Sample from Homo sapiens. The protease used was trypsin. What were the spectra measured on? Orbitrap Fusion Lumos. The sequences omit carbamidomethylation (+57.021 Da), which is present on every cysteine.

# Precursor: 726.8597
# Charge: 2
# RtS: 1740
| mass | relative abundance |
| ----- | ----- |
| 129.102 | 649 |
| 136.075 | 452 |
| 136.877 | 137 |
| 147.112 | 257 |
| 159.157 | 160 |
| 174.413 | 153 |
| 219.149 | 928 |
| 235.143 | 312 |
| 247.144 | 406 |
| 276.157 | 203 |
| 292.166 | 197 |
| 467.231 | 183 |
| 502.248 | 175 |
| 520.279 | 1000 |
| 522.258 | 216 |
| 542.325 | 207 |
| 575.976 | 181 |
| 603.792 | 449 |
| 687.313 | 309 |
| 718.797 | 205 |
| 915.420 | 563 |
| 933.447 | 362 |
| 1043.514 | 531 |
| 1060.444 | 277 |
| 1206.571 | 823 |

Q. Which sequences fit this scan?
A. FVYKEEHPFEK
Confidence: 0.99

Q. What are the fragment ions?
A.
- y1-H2O+, 129.102
- Y immonium, 136.075
- y1+, 147.112
- a2+, 219.149
- b2+, 247.144
- y2+, 276.157
- internal YK, 292.166
- b7++, 467.231
- y4+, 520.279
- y8++, 522.258
- y9++, 603.792
- y7+, 915.420
- b7+, 933.447
- y8+, 1043.514
- y9+, 1206.571

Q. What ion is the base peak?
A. The m/z 520.279 peak is y4+, meaning the last 4 residues (PFEK), charge 1+.

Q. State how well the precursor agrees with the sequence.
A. Taking 726.8615 as the calculated m/z, the error equals -2.5 ppm.

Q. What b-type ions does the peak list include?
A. b2 and b7.

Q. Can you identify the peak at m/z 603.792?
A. Peak m/z 603.792 -> y9++: the last 9 residues (YKEEHPFEK), charge 2+.